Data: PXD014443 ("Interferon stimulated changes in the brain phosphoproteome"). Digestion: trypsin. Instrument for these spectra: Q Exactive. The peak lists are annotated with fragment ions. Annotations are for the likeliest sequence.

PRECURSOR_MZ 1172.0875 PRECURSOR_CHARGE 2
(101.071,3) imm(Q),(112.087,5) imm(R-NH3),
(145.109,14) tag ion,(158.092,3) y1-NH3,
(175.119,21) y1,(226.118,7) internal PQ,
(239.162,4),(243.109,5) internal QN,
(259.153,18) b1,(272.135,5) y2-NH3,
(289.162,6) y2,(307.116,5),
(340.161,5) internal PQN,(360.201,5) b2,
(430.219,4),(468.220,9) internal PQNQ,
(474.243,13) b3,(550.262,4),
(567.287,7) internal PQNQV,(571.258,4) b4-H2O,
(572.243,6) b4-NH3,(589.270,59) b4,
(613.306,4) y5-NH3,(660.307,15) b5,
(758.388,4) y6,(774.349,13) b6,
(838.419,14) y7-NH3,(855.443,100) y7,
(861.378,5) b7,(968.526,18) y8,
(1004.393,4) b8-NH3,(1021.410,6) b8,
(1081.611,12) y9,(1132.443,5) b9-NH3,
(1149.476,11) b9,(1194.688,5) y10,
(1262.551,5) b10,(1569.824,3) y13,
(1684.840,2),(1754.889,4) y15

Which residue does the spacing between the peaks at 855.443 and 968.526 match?
The gap comes to 113.083. The residue that fits is leucine or isoleucine (L/I), residue mass 113.084.

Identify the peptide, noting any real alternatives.
[+144.1021]-NTNDANSC[+57.0215]QIIIPQNQVNR
Confidence: 99%

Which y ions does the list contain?
y1, y2, y6, y7, y8, y9, y10, y13 and y15.

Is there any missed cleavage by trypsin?
There are none.

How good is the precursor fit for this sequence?
Theoretical m/z 1172.0832; mass error +3.7 ppm.